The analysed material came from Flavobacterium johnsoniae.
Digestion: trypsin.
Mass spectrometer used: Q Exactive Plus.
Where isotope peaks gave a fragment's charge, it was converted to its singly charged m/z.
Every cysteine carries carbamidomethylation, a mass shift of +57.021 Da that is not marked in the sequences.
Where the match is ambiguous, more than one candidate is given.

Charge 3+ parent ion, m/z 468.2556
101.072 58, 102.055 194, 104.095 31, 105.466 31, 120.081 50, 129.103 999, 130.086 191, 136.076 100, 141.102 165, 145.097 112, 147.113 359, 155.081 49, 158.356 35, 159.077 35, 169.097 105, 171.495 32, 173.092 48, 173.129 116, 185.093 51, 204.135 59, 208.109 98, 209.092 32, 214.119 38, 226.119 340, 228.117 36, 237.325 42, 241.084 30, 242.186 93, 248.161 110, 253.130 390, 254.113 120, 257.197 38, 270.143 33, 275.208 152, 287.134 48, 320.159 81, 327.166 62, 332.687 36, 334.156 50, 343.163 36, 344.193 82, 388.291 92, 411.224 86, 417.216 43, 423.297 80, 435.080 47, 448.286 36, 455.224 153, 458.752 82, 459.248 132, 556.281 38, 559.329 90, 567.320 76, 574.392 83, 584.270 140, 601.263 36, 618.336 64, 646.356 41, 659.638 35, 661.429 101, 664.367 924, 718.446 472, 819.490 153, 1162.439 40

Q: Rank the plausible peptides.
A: PATGQETGSSVIKK
Conf.: 99%

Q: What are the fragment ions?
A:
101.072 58 imm Q, 102.055 194 imm E, 104.095 31 ?, 105.466 31 ?, 120.081 50 ?, 129.103 999 y1-H2O+, 130.086 191 y1-NH3+, 136.076 100 ?, 141.102 165 a2+, 145.097 112 ?, 147.113 359 y1+, 155.081 49 ?, 158.356 35 ?, 159.077 35 ?, 169.097 105 b2+, 171.495 32 ?, 173.092 48 ?, 173.129 116 ?, 185.093 51 ?, 204.135 59 ?, 208.109 98 ?, 209.092 32 ?, 214.119 38 ?, 226.119 340 ?, 228.117 36 ?, 237.325 42 ?, 241.084 30 ?, 242.186 93 ?, 248.161 110 ?, 253.130 390 ?, 254.113 120 ?, 257.197 38 y2-H2O+, 270.143 33 b3+, 275.208 152 y2+, 287.134 48 int. TGQ, 320.159 81 ?, 327.166 62 b4+, 332.687 36 ?, 334.156 50 ?, 343.163 36 ?, 344.193 82 ?, 388.291 92 y3+, 411.224 86 ?, 417.216 43 ?, 423.297 80 ?, 435.080 47 ?, 448.286 36 ?, 455.224 153 b5+, 458.752 82 ?, 459.248 132 ?, 556.281 38 ?, 559.329 90 ?, 567.320 76 y11++, 574.392 83 y5+, 584.270 140 b6+, 601.263 36 ?, 618.336 64 ?, 646.356 41 ?, 659.638 35 ?, 661.429 101 y6+, 664.367 924 ?, 718.446 472 y7+, 819.490 153 y8+, 1162.439 40 ?